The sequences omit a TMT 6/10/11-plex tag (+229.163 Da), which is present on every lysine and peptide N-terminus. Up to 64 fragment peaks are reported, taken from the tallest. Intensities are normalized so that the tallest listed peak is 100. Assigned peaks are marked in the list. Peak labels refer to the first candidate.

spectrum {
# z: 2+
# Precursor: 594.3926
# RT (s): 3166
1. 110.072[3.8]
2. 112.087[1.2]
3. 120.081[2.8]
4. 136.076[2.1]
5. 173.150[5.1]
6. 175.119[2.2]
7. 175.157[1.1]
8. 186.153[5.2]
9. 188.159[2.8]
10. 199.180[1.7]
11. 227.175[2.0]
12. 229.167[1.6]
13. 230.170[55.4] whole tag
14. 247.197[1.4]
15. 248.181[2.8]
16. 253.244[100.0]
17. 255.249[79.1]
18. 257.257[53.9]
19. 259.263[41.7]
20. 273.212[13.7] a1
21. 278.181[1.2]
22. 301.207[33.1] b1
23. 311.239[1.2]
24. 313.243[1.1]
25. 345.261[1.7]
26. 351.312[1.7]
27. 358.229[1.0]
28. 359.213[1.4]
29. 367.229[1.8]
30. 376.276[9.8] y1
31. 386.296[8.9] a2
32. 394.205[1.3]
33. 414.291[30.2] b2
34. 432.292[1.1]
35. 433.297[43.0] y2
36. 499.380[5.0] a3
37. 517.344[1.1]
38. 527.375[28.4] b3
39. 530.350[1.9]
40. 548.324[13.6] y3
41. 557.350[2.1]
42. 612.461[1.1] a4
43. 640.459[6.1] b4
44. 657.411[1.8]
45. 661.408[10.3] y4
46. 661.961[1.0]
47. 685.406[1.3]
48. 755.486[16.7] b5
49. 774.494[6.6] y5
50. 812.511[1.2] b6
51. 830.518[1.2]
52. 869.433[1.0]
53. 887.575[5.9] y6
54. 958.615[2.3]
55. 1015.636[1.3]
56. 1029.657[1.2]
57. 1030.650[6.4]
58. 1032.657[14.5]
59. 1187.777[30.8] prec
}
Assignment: ALLIDGK
Conf.: confident, 99%
Mods: only the fixed ones
Precursor error: +1.3 ppm
Share of listed intensity explained: 47%
Backbone bonds with an ion: 6 of 6
Observed mass: 1186.771 Da
Residues whose order the peaks leave open: none

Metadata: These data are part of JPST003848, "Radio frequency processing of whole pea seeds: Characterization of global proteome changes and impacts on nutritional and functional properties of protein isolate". The sample analysed here came from Lathyrus oleraceus subsp. oleraceus. Recorded for this sample: material: seed protein isolate. The digest was prepared with trypsin. MS/MS acquired on Q Exactive.